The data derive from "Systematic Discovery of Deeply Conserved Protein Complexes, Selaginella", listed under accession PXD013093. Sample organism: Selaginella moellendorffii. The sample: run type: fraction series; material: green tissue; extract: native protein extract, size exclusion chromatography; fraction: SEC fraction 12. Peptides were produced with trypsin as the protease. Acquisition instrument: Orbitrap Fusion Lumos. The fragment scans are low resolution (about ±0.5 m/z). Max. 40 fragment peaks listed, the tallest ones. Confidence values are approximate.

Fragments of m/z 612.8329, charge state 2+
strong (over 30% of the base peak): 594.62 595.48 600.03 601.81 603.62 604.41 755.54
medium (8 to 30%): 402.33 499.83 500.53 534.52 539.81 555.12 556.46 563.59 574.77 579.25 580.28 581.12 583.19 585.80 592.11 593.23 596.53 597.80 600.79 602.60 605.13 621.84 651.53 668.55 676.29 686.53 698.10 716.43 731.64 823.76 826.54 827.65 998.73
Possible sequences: {"LLTAASEHPSAK": "99%"}
Chemical formula: C53H89N15O18
Calculated mass: 1223.6510 Da
Intensity explained: 29%
Cleavages seen: 6 of 11
Source protein: glutathione transferase (SELMODRAFT_165383, D8QU96)
Neutral mass: 1223.651 Da
Residues whose order the peaks leave open: T3-A4, S6-E7, P9-K12
Peak assignments: 402.33 y4, 556.46 y11²⁺, 603.62 precursor-H2O²⁺, 668.55 y6 or b7-H2O, 686.53 b7, 755.54 y7, 826.54 y8, 827.65 y8 isotope, 998.73 y10